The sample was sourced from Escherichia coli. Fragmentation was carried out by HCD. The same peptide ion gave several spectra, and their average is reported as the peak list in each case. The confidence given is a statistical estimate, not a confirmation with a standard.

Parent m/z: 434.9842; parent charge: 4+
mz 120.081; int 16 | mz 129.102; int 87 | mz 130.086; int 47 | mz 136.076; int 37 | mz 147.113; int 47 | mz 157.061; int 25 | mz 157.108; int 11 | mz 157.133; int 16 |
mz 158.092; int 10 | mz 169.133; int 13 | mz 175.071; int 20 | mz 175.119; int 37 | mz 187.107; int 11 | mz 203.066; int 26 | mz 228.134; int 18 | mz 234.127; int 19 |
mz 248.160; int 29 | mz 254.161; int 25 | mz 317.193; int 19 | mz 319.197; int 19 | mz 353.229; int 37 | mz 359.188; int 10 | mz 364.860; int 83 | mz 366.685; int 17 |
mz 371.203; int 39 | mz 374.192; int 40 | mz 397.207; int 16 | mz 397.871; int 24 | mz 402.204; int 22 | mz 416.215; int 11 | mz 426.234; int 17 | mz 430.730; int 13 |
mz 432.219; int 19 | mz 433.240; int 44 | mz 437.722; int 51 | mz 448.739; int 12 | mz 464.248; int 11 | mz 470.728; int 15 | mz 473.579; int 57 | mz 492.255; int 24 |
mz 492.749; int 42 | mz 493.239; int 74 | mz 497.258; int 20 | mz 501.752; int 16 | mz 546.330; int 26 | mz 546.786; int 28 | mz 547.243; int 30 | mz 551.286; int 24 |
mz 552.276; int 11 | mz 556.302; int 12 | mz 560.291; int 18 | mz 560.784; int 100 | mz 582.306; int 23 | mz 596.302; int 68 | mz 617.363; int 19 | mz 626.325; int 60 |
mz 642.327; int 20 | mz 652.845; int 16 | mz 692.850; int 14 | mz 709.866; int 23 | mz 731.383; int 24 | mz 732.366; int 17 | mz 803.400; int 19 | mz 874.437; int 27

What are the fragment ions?
129.102 [y1-H2O], 130.086 [y1-NH3], 147.113 [y1], 228.134 [internal LN], 248.160 [y2], 254.161 [b2], 319.197 [y3], 353.229 [b3], 371.203 [y10+++], 374.192 [b10+++], 397.871 [b11+++], 416.215 [y4-NH3], 430.730 [precursor-NH3++++], 433.240 [y4], 448.739 [b8++], 473.579 [b13+++], 492.255 [b9++], 497.258 [b14+++], 546.330 [y5], 552.276 [b10-NH3++], 556.302 [y10++], 560.784 [b10++], 596.302 [b11++], 617.363 [y6], 626.325 [b6], 642.327 [y12++], 652.845 [b12++], 692.850 [y13++], 709.866 [b13++]

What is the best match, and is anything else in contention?
- RPVTGN[+0.9840]NRSHALNATK | firm

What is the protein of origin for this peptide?
Large ribosomal subunit protein bL28 (rpmB, P0A7M2), residues 11 to 26.

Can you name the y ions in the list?
y1, y2, y3, y4, y5, y6, y10, y12 and y13.

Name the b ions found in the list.
b2, b3, b6, b8, b9, b10, b11, b12, b13 and b14.